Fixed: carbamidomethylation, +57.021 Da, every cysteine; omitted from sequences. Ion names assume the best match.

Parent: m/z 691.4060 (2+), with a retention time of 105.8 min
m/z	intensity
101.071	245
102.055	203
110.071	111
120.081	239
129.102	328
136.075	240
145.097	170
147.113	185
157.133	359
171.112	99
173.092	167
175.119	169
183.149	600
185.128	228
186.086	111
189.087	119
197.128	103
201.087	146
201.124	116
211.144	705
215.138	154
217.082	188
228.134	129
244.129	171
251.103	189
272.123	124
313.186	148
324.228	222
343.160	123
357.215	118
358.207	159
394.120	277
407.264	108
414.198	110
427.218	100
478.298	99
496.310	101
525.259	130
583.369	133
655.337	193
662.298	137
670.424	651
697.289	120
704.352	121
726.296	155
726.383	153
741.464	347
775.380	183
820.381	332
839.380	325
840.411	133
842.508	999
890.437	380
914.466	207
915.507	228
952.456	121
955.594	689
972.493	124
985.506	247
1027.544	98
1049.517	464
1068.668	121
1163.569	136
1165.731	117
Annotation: 175.119 y1 +R; 670.424 y6; 741.464 y7 +A; 842.508 y8 +T; 955.594 y9 +L; 478.298 y9++; 1068.668 y10 +L; 1165.731 y11 +P; 583.369 y11++; 217.082 b2 +SE; 427.218 b4 +PL; 189.087 a2; 324.228 PLL internal; 496.310 PLLTA internal; 102.055 Imm-E
Match: SEPLLTAPLLTAR
Estimated confidence: 0.99
PTMs: none | Chemical formula: C62H108N16O19 | Error: -0.2 ppm | Bond coverage: 7 of 12 | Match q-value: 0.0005 | From protein: ATP-binding component of ABC transporter (RL0491, Q1MM18) | Position in protein: 3-15 | Species: Rhizobium johnstonii | Observed mass: 1380.797 Da | Specificity: one end was not made by the enzyme

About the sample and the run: Proteins were subjected to digestion with trypsin. Instrument and fragmentation method: Orbitrap Exploris 480, HCD.